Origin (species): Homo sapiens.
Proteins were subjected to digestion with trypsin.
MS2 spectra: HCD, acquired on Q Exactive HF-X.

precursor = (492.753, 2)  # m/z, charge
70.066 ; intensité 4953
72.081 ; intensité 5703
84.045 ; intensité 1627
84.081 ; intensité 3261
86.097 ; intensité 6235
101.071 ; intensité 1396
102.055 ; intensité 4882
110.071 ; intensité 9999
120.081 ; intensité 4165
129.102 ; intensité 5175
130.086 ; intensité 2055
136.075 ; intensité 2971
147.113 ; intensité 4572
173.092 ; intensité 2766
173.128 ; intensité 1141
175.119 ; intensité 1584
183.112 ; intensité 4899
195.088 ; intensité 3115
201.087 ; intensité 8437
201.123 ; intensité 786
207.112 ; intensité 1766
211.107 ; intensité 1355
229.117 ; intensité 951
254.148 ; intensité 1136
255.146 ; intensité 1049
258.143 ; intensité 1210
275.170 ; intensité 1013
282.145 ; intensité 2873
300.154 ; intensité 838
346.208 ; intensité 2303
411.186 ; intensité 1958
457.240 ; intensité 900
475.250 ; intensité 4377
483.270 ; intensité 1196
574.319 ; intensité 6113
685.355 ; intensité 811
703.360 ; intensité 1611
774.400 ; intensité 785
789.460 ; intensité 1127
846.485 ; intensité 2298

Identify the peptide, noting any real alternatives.
[Gln->pyro-Glu]-QVAEVEAQK - 99%

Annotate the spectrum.
y1 +K at 147.113, y2 +Q at 275.170, y3 +A at 346.208, y4 +E at 475.250, y5 +V at 574.319, y6 +E at 703.360, y7 +A at 774.400, b2 +[Gln->pyro-Glu]-QV at 211.107, b3 +A at 282.145, b4 +E at 411.186, y1-18 at 129.102, y1-17 at 130.086, y2-17 at 258.143, y4-18 at 457.240, y6-18 at 685.355, a1 at 84.045, a2 at 183.112, a3 at 254.148, int. VAE at 300.154, immonium V at 72.081, immonium K-17 at 84.081, immonium Q at 101.071, immonium E at 102.055

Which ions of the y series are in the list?
y1, y2, y3, y4, y5, y6 and y7.

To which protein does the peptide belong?
Golgin subfamily A member 4 (GOLGA4, Q13439), residues 841 to 849.

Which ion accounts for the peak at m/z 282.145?
Ion: b3. m/z: 282.145. Corresponds to the first 3 residues (QVA), charge 1+.